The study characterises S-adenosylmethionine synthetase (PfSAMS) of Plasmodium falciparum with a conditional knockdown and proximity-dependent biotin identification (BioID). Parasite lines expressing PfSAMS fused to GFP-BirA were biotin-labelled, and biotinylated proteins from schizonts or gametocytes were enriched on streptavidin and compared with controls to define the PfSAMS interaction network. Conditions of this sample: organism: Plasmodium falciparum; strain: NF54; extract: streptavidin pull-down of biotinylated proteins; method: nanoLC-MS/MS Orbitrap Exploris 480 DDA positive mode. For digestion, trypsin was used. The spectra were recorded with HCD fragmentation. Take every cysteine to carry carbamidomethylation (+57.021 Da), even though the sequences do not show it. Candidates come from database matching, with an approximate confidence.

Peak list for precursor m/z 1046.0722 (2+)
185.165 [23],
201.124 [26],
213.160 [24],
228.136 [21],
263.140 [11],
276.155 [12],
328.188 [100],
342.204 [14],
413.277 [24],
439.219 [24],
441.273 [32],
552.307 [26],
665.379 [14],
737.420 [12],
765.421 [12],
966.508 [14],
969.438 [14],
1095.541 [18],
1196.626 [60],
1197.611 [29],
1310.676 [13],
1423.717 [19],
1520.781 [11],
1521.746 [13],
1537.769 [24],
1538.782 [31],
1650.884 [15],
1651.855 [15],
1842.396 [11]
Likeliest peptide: VLDIINNLTESVDILYEK - 99%
Monoisotopic mass: 2090.1147 Da
Error: +7.2 ppm
Backbone bonds with an ion: 12 of 17
Neutral mass: 2090.130 Da
Order not fixed by the main ion series: V1-L2, N7-L8, S11-D13, E17-K18
Peak annotations: 185.165 [a2]; 213.160 [b2]; 228.136 [internal IN]; 276.155 [y2]; 328.188 [b3]; 342.204 [internal LDI]; 413.277 [a4]; 439.219 [y3]; 441.273 [b4]; 552.307 [y4]; 665.379 [y5]; 765.421 [b7-NH3]; 966.508 [y8]; 1095.541 [y9]; 1196.626 [y10]; 1423.717 [y12]; 1537.769 [y13]; 1538.782 [y13 iso1]; 1650.884 [y14]